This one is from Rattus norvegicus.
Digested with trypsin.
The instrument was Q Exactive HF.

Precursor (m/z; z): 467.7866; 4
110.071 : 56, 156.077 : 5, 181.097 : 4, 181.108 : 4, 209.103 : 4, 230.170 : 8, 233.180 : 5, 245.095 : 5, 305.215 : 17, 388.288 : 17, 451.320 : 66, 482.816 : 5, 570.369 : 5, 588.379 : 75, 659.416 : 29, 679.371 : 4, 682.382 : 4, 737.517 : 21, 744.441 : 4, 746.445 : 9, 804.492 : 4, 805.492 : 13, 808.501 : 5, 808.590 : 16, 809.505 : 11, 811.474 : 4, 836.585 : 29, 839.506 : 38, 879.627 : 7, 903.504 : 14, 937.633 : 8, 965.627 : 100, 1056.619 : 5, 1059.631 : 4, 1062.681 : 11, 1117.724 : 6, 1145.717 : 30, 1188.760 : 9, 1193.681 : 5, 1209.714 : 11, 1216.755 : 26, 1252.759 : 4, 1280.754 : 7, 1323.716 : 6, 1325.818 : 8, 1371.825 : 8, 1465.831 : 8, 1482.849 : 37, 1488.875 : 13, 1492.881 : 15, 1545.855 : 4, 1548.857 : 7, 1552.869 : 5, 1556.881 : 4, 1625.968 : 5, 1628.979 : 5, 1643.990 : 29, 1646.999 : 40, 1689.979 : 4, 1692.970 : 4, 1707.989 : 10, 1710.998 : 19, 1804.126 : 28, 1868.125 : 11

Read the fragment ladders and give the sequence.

The neutral mass of the precursor (m/z 467.7866, 4+) is 1867.117 Da.

The y ladder begins at 19.018 (water plus a proton) and is read from the C-terminus:
y1 451.320: +432.302 = K(+304.21)
y2 588.379: +137.059 = H
y3 659.416: +71.037 = A
y5 903.504: +244.088 = maybe D + E, or M(+15.99) + P; order not shown
MH+ exceeds the last y ion by 964.62, corresponding to a gap, not read here

From the N-terminus, the b series, with one proton (1.007) as its origin:
b1 737.517: +736.510 = K(+304.21) with the terminal +304.21
b2 836.585: +99.068 = V
b3 965.627: +129.042 = E
b4 1062.681: +97.054 = P
b5 1209.714: +147.033 = M(+15.99)
b6 1280.754: +71.040 = A
Between the last b ion and the whole peptide (MH+ - H2O): 569.36 = maybe H + K(+304.21); order not shown

The match is [TMTpro]-K[TMTpro]VEPM[Oxidation]AHK[TMTpro] (calculated mass 1867.117 Da).

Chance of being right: 0.99
Peaks accounted for:
mz,ion
110.071,immonium H
181.108,int AH-CO
209.103,int AH
245.095,int PM[Oxidation]
305.215,whole tag
451.320,y1
570.369,y2-H2O
588.379,y2
659.416,y3
737.517,b1
808.590,a2
836.585,b2
839.506,y5-CH4SO
903.504,y5
937.633,a3
965.627,b3
1062.681,b4
1145.717,b5-CH4SO
1209.714,b5
1216.755,b6-CH4SO
1252.759,a6
1280.754,b6
1868.125,prec